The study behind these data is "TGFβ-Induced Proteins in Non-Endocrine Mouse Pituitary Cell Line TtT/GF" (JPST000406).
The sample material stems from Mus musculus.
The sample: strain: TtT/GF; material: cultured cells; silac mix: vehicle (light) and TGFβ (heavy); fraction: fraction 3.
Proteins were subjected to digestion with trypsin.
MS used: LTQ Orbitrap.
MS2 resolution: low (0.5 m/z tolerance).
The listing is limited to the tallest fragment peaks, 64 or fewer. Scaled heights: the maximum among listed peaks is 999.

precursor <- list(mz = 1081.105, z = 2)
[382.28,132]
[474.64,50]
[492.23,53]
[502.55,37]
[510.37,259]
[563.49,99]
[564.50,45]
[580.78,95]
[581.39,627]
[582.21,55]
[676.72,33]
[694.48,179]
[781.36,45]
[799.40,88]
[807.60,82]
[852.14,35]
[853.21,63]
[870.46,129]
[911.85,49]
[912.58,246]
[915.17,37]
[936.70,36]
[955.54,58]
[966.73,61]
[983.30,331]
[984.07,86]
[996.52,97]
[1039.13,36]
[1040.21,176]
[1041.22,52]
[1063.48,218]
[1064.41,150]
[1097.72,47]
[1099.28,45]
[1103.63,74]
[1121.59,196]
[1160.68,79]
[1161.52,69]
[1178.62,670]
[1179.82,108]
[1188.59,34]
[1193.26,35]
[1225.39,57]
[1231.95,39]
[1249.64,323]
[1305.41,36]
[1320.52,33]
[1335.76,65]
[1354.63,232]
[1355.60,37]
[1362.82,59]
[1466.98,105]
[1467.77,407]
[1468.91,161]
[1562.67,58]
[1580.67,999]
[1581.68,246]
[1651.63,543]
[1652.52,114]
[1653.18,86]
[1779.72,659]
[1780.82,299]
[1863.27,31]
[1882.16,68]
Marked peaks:
y3	382.28
y4-H2O	492.23
y4	510.37
y11-H2O²⁺	580.78
y5	581.39
y5 isotope	582.21
y6	694.48
b8-H2O	781.36
b8	799.40
y7	807.60
b9	912.58
y8	936.70
a10	955.54
b10	983.30
b12	1097.72
y10-H2O	1103.63
y10	1121.59
y11-H2O	1160.68
y11	1178.62
y12	1249.64
b14	1354.63
b14 isotope	1355.60
y13	1362.82
b15	1467.77
b15 isotope	1468.91
b16-H2O	1562.67
b16	1580.67
b16 isotope	1581.68
b17	1651.63
b17 isotope	1652.52
b18	1779.72
b18 isotope	1780.82
Rank 1: MADAIILAIAGGQELLAQTQK[+6.0201]
Certainty: 99%
Modified residues: a heavy SILAC label on K21 | Share of listed intensity explained: 77% | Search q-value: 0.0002 | Protein match: Protein transport protein Sec31A (Sec31a, Q3UPL0) | Measured neutral mass: 2160.195 Da